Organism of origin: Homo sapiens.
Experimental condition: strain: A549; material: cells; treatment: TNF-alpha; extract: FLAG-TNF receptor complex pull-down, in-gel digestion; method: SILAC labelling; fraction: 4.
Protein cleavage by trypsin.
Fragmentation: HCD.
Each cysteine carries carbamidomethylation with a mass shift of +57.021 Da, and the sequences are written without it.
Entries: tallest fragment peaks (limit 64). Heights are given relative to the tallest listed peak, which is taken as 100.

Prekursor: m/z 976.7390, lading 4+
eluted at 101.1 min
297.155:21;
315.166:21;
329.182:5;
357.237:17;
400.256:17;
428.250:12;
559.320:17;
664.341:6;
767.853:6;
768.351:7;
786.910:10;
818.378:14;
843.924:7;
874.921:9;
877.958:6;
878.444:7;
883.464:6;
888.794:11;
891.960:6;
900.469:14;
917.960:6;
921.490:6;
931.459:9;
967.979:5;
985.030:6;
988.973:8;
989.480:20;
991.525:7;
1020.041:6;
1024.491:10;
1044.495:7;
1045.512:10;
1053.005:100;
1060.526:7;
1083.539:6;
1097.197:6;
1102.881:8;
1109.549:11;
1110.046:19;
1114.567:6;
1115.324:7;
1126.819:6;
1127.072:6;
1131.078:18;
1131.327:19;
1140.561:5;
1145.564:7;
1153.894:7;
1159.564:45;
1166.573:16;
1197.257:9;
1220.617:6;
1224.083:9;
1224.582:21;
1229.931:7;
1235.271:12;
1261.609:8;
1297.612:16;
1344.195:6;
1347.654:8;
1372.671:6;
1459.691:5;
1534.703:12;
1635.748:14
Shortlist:
  VTNIGNQQIDKVFN(deam)NIGADLLTGSESENKEDGLQNK (fairly high)
  VTNIGNQQIDKVFNN(deam)IGADLLTGSESENKEDGLQNK (very low)
The site of the modification is ambiguous.
Molecular formula: C164H267N47O63
Calculated monoisotopic mass: 3902.9134 Da
Error: +3.5 ppm
Matched intensity: 66%
Cleavages seen: 18 of 35
From protein: SCY1-like protein 2 (SCYL2, Q6P3W7)
Taxon: Homo sapiens
Measured neutral mass: 3902.927 Da
Peaks accounted for, assuming the first:
297.155:21 = b3-H2O;
315.166:21 = b3;
329.182:5 = internal TNI;
357.237:17 = ?;
400.256:17 = a4;
428.250:12 = b4;
559.320:17 = y5;
664.341:6 = ?;
767.853:6 = y14^2;
768.351:7 = y14^2 iso1;
786.910:10 = b14^2;
818.378:14 = y15^2;
843.924:7 = b15^2;
874.921:9 = y16^2;
877.958:6 = ?;
878.444:7 = ?;
883.464:6 = ?;
888.794:11 = ?;
891.960:6 = b16-NH3^2;
900.469:14 = b16^2;
917.960:6 = ?;
921.490:6 = ?;
931.459:9 = y17^2;
967.979:5 = ?;
985.030:6 = ?;
988.973:8 = y18^2;
989.480:20 = ?;
991.525:7 = ?;
1020.041:6 = ?;
1024.491:10 = y19^2;
1044.495:7 = y20-NH3^2;
1045.512:10 = ?;
1053.005:100 = y20^2;
1060.526:7 = ?;
1083.539:6 = b10;
1097.197:6 = ?;
1102.881:8 = ?;
1109.549:11 = y21^2;
1110.046:19 = y21^2 iso1;
1114.567:6 = ?;
1115.324:7 = ?;
1126.819:6 = ?;
1127.072:6 = ?;
1131.078:18 = ?;
1131.327:19 = ?;
1140.561:5 = y31^3;
1145.564:7 = ?;
1153.894:7 = ?;
1159.564:45 = y32^3;
1166.573:16 = y22^2;
1197.257:9 = y33^3;
1220.617:6 = ?;
1224.083:9 = y23^2;
1224.582:21 = y23^2 iso1;
1229.931:7 = ?;
1235.271:12 = y34^3;
1261.609:8 = y11;
1297.612:16 = y24^2;
1344.195:6 = ?;
1347.654:8 = ?;
1372.671:6 = ?;
1459.691:5 = ?;
1534.703:12 = y14;
1635.748:14 = y15